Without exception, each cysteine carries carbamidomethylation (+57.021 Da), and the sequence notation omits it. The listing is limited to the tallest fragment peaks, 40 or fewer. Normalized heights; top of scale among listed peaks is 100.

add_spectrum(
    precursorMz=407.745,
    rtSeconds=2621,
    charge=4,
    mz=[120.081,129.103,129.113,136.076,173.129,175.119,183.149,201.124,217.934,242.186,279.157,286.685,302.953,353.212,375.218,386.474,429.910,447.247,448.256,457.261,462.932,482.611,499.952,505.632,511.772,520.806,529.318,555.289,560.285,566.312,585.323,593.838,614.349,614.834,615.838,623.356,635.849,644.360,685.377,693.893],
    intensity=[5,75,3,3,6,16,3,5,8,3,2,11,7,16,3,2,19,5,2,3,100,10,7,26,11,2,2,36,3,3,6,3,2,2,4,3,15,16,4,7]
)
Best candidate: LKVTELRSELQRR
Certainty: 0.99
Mods: none; Elemental formula: C69H126N24O21; Explained intensity: 57%; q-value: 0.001; Protein match: Heterogeneous nuclear ribonucleoprotein U-like protein 2 (HNRNPUL2, Q1KMD3); Residues: 6-18; Organism: Homo sapiens; Precursor neutral mass: 1626.951 Da
Ions assigned: y11+++ (462.932), y12+++ (505.632), y10+++ (429.910), y1+ (175.119), y10++ (644.360), y8+++ (353.212), y10-NH3++ (635.849), y4++ (286.685), y11++ (693.893), VT-CO internal (173.129), y9-NH3++ (585.323), VT internal (201.124), y11-NH3++ (685.377), imm(R) (129.113), b2+ (242.186), y9++ (593.838), y8++ (529.318), y8-NH3++ (520.806)

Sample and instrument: The biological source of the sample is Homo sapiens. The peptides result from digestion with trypsin. Spectra from Q Exactive HF, fragmentation method HCD.